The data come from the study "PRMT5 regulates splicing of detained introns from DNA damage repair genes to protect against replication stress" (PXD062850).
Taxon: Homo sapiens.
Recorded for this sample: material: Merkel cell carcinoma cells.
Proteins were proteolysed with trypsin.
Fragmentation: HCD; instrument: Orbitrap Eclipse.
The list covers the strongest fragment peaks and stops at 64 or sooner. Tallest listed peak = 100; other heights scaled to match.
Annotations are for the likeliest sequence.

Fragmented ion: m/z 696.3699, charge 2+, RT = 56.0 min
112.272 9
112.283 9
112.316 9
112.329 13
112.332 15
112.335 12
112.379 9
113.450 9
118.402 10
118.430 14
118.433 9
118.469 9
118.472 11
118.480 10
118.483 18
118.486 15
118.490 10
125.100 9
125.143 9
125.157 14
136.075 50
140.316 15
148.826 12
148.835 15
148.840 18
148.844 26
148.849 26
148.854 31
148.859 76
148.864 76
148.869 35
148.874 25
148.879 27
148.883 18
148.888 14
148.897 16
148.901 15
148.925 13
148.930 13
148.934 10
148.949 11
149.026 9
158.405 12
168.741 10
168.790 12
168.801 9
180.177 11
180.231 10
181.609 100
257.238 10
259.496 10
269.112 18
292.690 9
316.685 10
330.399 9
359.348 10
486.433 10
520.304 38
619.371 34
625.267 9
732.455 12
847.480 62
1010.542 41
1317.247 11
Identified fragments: Y immonium at 136.075, y2 at 269.112, b2 at 520.304, b3 at 619.371, b4 at 732.455, b5 at 847.480, b6 at 1010.542
Hits: {"[TMTpro]-SQVLDYLSY": "99%"}
Modifications: a TMTpro tag on the N-terminus
Chemical formula: C58[13C]7H99N11[15N]2O20
Theoretical neutral mass: 1390.7305 Da
Mass error: -3.8 ppm
Intensity explained: 21%
Bond coverage: 6 of 8
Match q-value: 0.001
Source protein: Prolyl 4-hydroxylase subunit alpha-2 (P4HA2, O15460)
Protein's organism: Homo sapiens
Order not shown by the fragments: S1-Q2, S8-Y9